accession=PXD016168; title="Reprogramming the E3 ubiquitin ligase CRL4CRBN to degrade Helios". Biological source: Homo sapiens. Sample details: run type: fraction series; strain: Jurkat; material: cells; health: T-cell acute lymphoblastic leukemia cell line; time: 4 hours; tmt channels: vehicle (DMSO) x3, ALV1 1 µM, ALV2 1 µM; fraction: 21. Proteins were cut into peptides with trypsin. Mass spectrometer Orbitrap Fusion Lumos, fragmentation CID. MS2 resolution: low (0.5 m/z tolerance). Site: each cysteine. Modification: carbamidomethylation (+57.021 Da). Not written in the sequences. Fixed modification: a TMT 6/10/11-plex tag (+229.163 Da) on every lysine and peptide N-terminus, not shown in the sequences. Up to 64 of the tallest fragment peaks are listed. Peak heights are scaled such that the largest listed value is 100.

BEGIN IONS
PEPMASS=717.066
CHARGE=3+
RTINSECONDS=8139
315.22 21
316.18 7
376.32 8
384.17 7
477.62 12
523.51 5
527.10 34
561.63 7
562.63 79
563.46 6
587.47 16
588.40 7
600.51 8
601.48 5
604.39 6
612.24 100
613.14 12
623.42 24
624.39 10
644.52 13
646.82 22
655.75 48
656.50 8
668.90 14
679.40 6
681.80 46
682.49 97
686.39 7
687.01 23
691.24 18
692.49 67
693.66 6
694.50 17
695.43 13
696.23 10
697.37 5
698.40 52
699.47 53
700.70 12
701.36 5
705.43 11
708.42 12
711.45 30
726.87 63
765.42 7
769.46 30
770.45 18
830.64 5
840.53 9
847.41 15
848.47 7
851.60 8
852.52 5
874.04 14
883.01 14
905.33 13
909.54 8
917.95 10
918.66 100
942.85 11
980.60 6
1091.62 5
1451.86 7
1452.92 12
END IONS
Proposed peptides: {"LASVPAGGAVAVSAAPGSAAPAAG": "90%"}
Molecular formula: C91[13C]4H158N25[15N]O30
Intensity explained: 46%
Termini: one end was not made by the enzyme
Stretches of unproven order: L1-V4, A6-A9, P16-S18, P21-G24
What each peak is: 315.22: y4+, 477.62: b9++, 527.10: b10++, 562.63: b11++, 600.51: b4+, 612.24: b12++, 655.75: b13++, 679.40: b5-H2O+, 681.80: b14-H2O++, 691.24: b14++, 698.40: y9+, 711.45: prec-H2O+++, 726.87: b15++, 769.46: y10+, 770.45: y10+ isotope, 840.53: y11+, 847.41: b18++, 917.95: b20++, 1451.86: b15+, 1452.92: y19+